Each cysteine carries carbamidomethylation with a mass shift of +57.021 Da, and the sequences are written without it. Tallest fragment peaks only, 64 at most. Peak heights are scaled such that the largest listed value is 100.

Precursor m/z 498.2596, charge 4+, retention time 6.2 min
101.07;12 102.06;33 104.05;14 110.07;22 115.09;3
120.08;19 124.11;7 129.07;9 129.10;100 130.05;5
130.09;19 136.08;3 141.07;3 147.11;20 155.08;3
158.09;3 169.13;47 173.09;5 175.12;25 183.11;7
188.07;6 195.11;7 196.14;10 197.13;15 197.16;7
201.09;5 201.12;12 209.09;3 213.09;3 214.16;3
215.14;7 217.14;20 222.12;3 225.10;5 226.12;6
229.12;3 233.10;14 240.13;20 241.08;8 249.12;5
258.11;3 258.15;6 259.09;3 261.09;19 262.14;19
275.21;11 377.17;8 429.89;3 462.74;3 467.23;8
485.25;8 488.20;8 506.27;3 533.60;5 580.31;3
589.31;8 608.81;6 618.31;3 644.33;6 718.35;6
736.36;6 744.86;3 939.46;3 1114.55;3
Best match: KLMEVEKEKQELQDDK
Certainty: high, 90%
Chemical formula: C84H144N22O31S
Monoisotopic mass: 1989.0089 Da
Error: +0.2 ppm
Backbone bonds with an ion: 4 of 15
Observed mass: 1989.009 Da
Residues whose order the peaks leave open: K1-E11, L12-Q13
Peak identities: immonium Q at 101.07 | immonium E at 102.06 | immonium M at 104.05 | y1-H2O at 129.10 | y1-NH3 at 130.09 | y1 at 147.11 | y2 at 262.14 | y3 at 377.17 | b4-NH3 at 485.25 | y4-NH3 at 488.20 | y5 at 618.31 | y12-NH3 2+ at 736.36 | y9-H2O at 1114.55

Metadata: The sample analysed here came from Homo sapiens. Experimental condition: strain: primary human umbilical vein endothelial cells (HUVEC); material: cells; extract: nuclear protein fraction; treatment: untreated control; method: Q Exactive, data-dependent label-free. enzyme=trypsin. Fragmentation: HCD.